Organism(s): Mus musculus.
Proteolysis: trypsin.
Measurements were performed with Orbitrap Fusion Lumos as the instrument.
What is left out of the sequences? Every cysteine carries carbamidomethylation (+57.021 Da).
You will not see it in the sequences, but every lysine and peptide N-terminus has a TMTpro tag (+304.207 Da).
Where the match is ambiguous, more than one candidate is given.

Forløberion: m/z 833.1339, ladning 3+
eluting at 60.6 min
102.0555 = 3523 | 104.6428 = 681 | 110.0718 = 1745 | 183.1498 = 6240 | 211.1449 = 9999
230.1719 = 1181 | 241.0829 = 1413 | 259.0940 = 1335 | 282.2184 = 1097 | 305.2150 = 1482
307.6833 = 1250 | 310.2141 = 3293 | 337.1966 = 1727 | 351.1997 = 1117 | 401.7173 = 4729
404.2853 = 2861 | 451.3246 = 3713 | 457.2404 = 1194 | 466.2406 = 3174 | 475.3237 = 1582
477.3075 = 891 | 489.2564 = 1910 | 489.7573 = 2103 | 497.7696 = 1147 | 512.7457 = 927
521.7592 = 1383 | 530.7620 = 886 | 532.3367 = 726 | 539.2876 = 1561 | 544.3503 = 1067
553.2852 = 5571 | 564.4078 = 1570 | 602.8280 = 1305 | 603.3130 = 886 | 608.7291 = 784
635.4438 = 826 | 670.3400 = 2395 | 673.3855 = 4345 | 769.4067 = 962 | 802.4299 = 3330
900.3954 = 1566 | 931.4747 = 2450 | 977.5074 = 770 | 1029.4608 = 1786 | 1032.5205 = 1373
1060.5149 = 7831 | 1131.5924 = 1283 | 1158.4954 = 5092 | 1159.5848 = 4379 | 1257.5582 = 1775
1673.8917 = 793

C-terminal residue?
Residue: lysine (K).

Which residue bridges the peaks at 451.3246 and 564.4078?
The observed gap, 113.0832, agrees with the residue mass of leucine or isoleucine (L/I), 113.0841.

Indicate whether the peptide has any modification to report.
None.

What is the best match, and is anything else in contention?
1. TAHSFEQVLTDITDAIK | confident, 99%

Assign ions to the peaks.
  451.3246 y1
  564.4078 y2
  635.4438 y3
  477.3075 b2
  307.6833 b3^2+
  351.1997 b4^2+
  977.5074 b6
  489.2564 b6^2+
  553.2852 b7^2+
  602.8280 b8^2+
  102.0555 imm(E)
  110.0718 imm(H)
  305.2150 tag ion
  489.7573 b6^2+ isotope

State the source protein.
Serine/threonine-protein kinase DCLK1 (Dclk1, Q9JLM8), residues 209 to 225.